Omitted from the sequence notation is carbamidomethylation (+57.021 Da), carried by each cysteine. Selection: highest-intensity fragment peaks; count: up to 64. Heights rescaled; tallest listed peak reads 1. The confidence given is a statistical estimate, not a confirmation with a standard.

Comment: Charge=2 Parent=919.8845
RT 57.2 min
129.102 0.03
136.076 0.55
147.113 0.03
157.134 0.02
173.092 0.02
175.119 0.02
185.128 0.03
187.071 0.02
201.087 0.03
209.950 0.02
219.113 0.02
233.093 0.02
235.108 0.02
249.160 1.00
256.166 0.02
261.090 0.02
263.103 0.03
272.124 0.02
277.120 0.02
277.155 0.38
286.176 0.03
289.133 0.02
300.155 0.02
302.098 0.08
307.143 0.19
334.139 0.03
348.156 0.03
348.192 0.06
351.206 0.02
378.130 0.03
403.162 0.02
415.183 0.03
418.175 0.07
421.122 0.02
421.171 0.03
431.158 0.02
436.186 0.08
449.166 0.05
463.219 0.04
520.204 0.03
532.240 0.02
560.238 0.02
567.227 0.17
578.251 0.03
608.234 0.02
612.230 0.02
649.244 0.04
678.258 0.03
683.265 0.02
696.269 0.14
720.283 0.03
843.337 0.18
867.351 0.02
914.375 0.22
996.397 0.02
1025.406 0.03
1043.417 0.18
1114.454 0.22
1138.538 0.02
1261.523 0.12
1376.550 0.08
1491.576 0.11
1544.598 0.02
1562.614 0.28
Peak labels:
249.160  a2
136.076  immonium Y
277.155  b2
1562.614  y13
1114.454  y9
914.375  y7
307.143  y2
843.337  y6
1043.417  y8
567.227  y4
696.269  y5
1261.523  y10
1491.576  y12
302.098  internal ADD
1376.550  y11
436.186  y3
418.175  y3-H2O
348.192  b3
449.166  internal ADDF
463.219  b4
147.113  y1
185.128  internal IA
1025.406  y8-H2O
129.102  y1-H2O
263.103  internal DF
201.087  internal AE
678.258  y5-H2O
578.251  b5
378.130  internal DDF
334.139  internal DFA
348.156  internal FAE
415.183  internal IADD
173.092  internal AE-CO
560.238  b5-H2O
187.071  internal AD
235.108  internal DF-CO
219.113  internal FA
261.090  internal EM
289.133  y2-H2O
300.155  internal IAD
157.134  internal IA-CO
277.120  internal FE
272.124  internal AEA
1544.598  y13-H2O
421.122  internal MEC
Interpretation: YIADDFAEAFEMECK
Posterior probability: 0.99
PTMs: only the fixed ones; Chemical formula: C81H115N17O28S2; Precursor mass error: +0.3 ppm; Explained intensity: 92%; Bonds covered: 13 of 14; Protein: Phosphoenolpyruvate synthase (ppsA, Q0KA33); Location: 616-630; Species: Cupriavidus necator; Precursor neutral mass: 1837.754 Da

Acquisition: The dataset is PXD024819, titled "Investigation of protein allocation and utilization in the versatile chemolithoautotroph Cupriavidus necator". The sample derives from Cupriavidus necator H16. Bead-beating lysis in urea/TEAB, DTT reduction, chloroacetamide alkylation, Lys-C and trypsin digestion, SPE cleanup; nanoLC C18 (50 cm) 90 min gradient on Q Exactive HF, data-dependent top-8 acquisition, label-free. Digestion was done with trypsin. Instrument: Q Exactive HF; fragmentation: HCD.